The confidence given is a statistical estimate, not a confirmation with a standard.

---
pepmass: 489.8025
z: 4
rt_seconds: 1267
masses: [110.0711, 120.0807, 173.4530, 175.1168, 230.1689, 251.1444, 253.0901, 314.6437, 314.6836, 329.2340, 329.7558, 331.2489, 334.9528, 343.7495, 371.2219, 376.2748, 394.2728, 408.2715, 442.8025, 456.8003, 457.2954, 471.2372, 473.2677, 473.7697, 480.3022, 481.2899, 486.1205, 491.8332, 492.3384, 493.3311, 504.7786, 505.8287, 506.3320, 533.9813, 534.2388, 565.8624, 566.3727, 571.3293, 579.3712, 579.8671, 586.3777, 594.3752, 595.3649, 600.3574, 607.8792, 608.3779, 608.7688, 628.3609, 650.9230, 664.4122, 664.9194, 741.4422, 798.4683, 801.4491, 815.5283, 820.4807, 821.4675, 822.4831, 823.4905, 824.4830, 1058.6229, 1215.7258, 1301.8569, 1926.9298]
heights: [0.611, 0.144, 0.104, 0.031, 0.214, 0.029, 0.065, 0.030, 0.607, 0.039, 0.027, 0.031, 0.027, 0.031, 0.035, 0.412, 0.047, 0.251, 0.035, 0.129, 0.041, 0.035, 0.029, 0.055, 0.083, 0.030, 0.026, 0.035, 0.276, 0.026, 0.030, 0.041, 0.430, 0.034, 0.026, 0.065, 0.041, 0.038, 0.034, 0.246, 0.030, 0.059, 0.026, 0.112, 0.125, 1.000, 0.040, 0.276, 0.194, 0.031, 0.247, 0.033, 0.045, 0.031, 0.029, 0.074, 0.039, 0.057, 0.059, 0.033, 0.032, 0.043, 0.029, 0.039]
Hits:
- [+229.1629]-VK[+229.1629]EPVFGLHDK[+229.1629]	99%
Monoisotopic mass: 1955.1813 Da
Share of listed intensity explained: 68%
Neutral mass: 1955.181 Da
Order taken from the database: H9-D10
Explained peaks: immonium H = 110.0711 | immonium F = 120.0807 | tag ion = 230.1689 | int(HD) = 253.0901 | y3(2+) = 314.6836 | b1 = 329.2340 | b2(2+) = 343.7495 | y4(2+) = 371.2219 | y1 = 376.2748 | b3(2+) = 408.2715 | b4(2+) = 456.8003 | y6(2+) = 473.2677 | b5(2+) = 506.3320 | y8(2+) = 571.3293 | b6(2+) = 579.8671 | b7(2+) = 608.3779 | y3 = 628.3609 | b8(2+) = 664.9194 | y4 = 741.4422 | y5 = 798.4683 | b3 = 815.5283

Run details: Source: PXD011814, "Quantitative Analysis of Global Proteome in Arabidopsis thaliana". The biological material was derived from Arabidopsis thaliana. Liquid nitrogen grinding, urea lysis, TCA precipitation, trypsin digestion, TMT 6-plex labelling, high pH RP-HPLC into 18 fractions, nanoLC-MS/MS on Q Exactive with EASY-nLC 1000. Sample details: material: seedling. Protein cleavage by trypsin. Tandem mass spectra were obtained on Q Exactive by means of HCD fragmentation.